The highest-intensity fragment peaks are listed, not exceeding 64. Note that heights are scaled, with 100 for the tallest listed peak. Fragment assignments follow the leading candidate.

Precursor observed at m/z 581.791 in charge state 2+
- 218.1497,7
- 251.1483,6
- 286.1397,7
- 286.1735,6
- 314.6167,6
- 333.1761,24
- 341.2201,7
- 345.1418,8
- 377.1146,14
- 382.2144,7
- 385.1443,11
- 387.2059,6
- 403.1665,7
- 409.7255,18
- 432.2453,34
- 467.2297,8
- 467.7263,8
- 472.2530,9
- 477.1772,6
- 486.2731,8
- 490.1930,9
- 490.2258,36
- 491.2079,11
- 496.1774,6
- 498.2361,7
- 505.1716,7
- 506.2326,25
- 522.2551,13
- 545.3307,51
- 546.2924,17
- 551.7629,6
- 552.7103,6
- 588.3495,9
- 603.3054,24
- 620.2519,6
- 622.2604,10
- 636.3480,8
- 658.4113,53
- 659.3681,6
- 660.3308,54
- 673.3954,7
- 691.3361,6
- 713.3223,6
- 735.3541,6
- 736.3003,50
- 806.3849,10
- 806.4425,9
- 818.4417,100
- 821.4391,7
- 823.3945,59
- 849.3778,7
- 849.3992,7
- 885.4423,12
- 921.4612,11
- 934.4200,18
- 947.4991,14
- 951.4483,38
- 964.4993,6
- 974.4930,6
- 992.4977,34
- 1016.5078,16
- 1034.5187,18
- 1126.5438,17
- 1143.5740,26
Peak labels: 218.1497 [y2] | 286.1397 [VDA internal] | 333.1761 [y3] | 345.1418 [b4] | 377.1146 [SEC[Carbamidomethyl] internal] | 387.2059 [C[Carbamidomethyl]LI internal] | 403.1665 [EC[Carbamidomethyl]L internal] | 409.7255 [y7^2+] | 432.2453 [y4] | 477.1772 [a5] | 486.2731 [C[Carbamidomethyl]LIV internal] | 490.1930 [SEC[Carbamidomethyl]L internal] | 505.1716 [b5] | 545.3307 [y5] | 658.4113 [y6] | 713.3223 [b7-H2O] | 818.4417 [y7] | 947.4991 [y8] | 1016.5078 [y9-H2O] | 1034.5187 [y9]
Top candidate: GASEC[Carbamidomethyl]LIVDAK (0.99)
Molecular formula: C48H83N13O18S
Bond coverage: 8 of 10
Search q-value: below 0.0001
Protein match: Dioxygenase (CCNA_00815, A0A0H3C6L9)
Protein positions: 443-453
Precursor neutral mass: 1161.567 Da
Likely also present: LVQYGLDEAR (2+, m/z 582.30): 341.2201 [b3] | 490.2258 [y4] | 603.3054 [y5] | 660.3308 [y6] | 823.3945 [y7] | 951.4483 [y8]

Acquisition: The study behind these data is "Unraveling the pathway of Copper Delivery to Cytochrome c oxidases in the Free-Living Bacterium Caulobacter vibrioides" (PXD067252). The material is from Caulobacter vibrioides NA1000. Protein digestion was performed with trypsin. Acquisition instrument: timsTOF Pro.